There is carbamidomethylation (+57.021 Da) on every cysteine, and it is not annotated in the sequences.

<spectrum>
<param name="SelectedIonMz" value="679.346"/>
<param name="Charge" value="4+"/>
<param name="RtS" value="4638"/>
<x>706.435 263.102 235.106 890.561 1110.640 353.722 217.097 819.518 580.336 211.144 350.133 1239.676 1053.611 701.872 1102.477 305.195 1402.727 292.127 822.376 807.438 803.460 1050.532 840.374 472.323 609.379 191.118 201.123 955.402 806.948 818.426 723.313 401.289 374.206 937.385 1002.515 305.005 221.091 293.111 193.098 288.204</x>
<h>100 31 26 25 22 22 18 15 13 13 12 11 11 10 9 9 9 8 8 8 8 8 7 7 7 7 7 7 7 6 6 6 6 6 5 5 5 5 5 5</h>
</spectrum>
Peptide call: FDSGDGVSHTVPIYEGYALPHAILR
Match confidence: firm, 99%
Mods: none
Calculated monoisotopic mass: 2713.3500 Da
Bonds covered: 14 of 24
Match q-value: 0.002
Peptide ends: one end was not made by the enzyme
Order not shown by the fragments: F1-D2, G4-V11, P12-I13, L24-R25
Ion assignments: 288.204 -> y2; 401.289 -> y3; 472.323 -> y4; 609.379 -> y5; 305.195 -> y5(2+); 706.435 -> y6; 353.722 -> y6(2+); 819.518 -> y7; 890.561 -> y8; 1053.611 -> y9; 1110.640 -> y10; 1239.676 -> y11; 1402.727 -> y12; 701.872 -> y12(2+); 806.948 -> y14(2+); 263.102 -> b2; 350.133 -> b3; 1102.477 -> b11; 822.376 -> b16-H2O(2+); 235.106 -> a2; 193.098 -> GY-CO internal; 201.123 -> TV internal; 211.144 -> PI internal; 221.091 -> GY internal; 292.127 -> GYA internal; 293.111 -> YE internal; 374.206 -> PIY internal

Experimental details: The protease here was trypsin. Tandem mass spectra were obtained on Q Exactive HF-X by means of HCD fragmentation.